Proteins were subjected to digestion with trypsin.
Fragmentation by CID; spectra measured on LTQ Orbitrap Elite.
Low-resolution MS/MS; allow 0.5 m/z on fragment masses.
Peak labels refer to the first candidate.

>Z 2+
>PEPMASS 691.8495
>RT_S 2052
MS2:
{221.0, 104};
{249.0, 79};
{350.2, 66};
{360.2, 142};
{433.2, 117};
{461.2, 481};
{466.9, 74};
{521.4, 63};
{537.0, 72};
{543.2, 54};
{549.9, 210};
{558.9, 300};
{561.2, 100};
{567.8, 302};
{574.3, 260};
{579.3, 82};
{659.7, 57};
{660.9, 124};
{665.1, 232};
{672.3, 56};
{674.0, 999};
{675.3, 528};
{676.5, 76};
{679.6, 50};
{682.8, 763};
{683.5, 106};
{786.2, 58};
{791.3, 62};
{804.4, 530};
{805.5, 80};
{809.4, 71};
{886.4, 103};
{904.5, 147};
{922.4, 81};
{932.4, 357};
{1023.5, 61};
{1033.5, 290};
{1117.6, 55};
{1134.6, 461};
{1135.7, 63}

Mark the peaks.
360.2: y3 +NAR
461.2: y4 +T
574.3: y5 +L
675.3: y6 +T
804.4: y7 +E
932.4: y8 +Q
466.9: y8++
1033.5: y9 +T
1134.6: y10 +T
567.8: y10++
249.0: b2 +TF
350.2: b3 +T
579.3: b5 +TQ
809.4: b7 +ET
922.4: b8 +L
1023.5: b9 +T
1117.6: y10-NH3
558.9: y10-H2O++
433.2: b4-H2O
561.2: b5-H2O
791.3: b7-H2O
904.5: b8-H2O
221.0: a2
682.8: parent-H2O++
805.5: y7 M+1
1135.7: y10 M+1

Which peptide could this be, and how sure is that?
1) TFTTQETLTNAR 99%

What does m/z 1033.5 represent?
You are looking at y9 at m/z 1033.5, which corresponds to the last 9 residues (TQETLTNAR), charge 1+.

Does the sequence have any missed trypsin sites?
It has none.